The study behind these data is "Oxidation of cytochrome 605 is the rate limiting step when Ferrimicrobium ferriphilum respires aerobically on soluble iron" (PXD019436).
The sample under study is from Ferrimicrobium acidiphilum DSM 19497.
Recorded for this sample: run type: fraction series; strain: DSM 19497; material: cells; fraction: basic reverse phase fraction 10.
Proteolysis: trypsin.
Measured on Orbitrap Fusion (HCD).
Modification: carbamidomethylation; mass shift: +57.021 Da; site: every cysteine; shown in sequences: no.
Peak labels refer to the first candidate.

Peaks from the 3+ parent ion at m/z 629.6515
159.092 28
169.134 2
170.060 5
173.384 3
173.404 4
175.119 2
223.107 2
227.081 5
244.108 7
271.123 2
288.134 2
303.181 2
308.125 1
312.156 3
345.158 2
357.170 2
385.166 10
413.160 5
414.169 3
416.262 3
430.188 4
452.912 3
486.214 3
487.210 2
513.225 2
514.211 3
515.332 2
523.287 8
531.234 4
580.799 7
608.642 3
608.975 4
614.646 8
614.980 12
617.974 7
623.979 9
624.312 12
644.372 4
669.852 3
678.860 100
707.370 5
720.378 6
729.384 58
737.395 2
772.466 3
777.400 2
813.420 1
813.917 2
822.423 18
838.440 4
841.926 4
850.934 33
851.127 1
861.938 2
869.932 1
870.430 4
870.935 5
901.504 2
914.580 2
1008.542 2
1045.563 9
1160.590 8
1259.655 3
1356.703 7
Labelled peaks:
y1 +R: 175.119
y2 +Q: 303.181
y3 +I: 416.262
y4 +V: 515.332
y5 +E: 644.372
y6 +K: 772.466
y7 +E: 901.504
y9 +GS: 1045.563
y9^2: 523.287
y10 +D: 1160.590
y10^2: 580.799
y11 +V: 1259.655
y12 +P: 1356.703
y12^2: 678.860
y13^2 +T: 729.384
y14^2 +W: 822.423
y15^2 +G: 850.934
b2 +WG: 244.108
b3 +W: 430.188
b4 +T: 531.234
y12-H2O^2: 669.852
y13-H2O^2: 720.378
y14-H2O^2: 813.420
y14-NH3^2: 813.917
y15-H2O^2: 841.926
b4-H2O: 513.225
p-NH3^3: 623.979
internal WT: 288.134
internal PVD: 312.156
internal GWT: 345.158
imm(W): 159.092
p-NH3^3 isotope: 624.312
Likeliest peptide: WGWTPVDGSEKEVIQR
Estimated confidence: 99%
Formula: C85H127N23O26; Precursor error: +0.2 ppm; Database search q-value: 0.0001; Species: Ferrimicrobium acidiphilum; Precursor neutral mass: 1885.933 Da; Order taken from the database: G8-S9